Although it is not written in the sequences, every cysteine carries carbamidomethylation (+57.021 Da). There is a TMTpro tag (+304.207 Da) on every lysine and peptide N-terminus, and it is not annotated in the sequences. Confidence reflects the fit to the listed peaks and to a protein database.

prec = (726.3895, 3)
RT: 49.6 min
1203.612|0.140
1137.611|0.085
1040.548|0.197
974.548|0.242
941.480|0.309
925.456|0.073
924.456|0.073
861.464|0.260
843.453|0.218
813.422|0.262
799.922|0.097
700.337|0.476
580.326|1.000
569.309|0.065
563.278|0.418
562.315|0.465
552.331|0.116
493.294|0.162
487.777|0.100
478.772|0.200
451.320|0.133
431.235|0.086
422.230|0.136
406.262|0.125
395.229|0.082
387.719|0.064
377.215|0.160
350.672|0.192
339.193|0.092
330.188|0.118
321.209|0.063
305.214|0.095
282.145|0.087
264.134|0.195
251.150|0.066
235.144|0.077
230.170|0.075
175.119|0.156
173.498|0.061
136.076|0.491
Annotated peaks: {"175.119": "y1 +R", "377.215": "y3 +TT", "563.278": "y5 +GE", "282.145": "y5(2+)", "700.337": "y6 +H", "350.672": "y6(2+)", "813.422": "y7 +L", "941.480": "y8 +Q", "1040.548": "y9 +V", "1203.612": "y10 +Y", "406.262": "b1 +T", "493.294": "b2 +S", "580.326": "b3 +S", "861.464": "b6 +PPS", "974.548": "b7 +L", "1137.611": "b8 +Y", "924.456": "y8-17", "562.315": "b3-18", "843.453": "b6-18", "552.331": "a3", "251.150": "internal LH", "395.229": "internal PPSL", "136.076": "immonium Y", "305.214": "intact tag", "925.456": "y8-17 iso1"}
Best hit: TSSPPSLYVQLHGETTR
Probability: 0.99
Modified residues: only the fixed ones
Chemical formula: C89[13C]7H154N24[15N]2O31
Monoisotopic mass: 2176.1449 Da
Mass error: +0.8 ppm
Intensity explained: 79%
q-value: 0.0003
Stretches of unproven order: P4-S6, G13-E14

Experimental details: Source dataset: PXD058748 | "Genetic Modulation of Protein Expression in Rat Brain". Sample: Rattus norvegicus. Sample details: material: whole brain. Protease for the digest: trypsin. The instrument in this experiment was Orbitrap Fusion; ions were fragmented by HCD.